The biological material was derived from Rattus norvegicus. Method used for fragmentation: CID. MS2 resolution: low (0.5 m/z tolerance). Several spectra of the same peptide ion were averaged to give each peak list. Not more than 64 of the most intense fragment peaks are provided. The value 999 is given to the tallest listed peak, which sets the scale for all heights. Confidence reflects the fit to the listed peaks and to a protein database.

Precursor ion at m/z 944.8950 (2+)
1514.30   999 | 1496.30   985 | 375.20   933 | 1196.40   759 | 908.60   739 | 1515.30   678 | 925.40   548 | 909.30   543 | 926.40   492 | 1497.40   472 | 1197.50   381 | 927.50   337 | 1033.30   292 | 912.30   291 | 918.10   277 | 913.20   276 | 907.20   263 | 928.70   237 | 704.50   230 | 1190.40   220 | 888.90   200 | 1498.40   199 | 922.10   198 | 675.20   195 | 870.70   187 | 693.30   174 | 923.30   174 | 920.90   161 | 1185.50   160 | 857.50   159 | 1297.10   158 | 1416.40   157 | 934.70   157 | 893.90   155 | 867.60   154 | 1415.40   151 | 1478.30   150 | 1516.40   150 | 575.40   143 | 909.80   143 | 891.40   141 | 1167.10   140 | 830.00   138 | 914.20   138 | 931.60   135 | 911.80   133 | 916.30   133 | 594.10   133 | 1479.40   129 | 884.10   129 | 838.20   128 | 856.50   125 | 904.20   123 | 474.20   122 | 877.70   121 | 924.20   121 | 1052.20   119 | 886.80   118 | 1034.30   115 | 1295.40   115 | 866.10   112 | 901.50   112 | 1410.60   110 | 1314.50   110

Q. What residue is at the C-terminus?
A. The residue is lysine (K).

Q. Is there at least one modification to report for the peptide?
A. Yes, this peptide carries oxidation on M1.

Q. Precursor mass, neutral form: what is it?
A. 1887.775 Da, the result of (m/z minus 1.00728) times 2.

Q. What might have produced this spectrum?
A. M[+15.9949]DSEDVYDDVETVPMK (confident)

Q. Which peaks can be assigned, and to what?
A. 1514.30 = b_13+ | 1496.30 = b_13-H2O+ | 375.20 = y_3+ | 1196.40 = y_10+ | 1515.30 = b_13+ 13C | 1497.40 = b_13-H2O+ 13C | 1197.50 = y_10+ 13C | 1033.30 = y_9+ | 918.10 = y_8+ | 675.20 = b_6-H2O+ | 693.30 = b_6+ | 1416.40 = b_12+ 13C | 1415.40 = b_12+ | 575.40 = y_5+ | 594.10 = b_5+ | 838.20 = b_7-H2O+ | 474.20 = y_4+ | 1034.30 = y_9+ 13C | 1295.40 = y_11+ | 1410.60 = y_12+ | 1314.50 = b_11+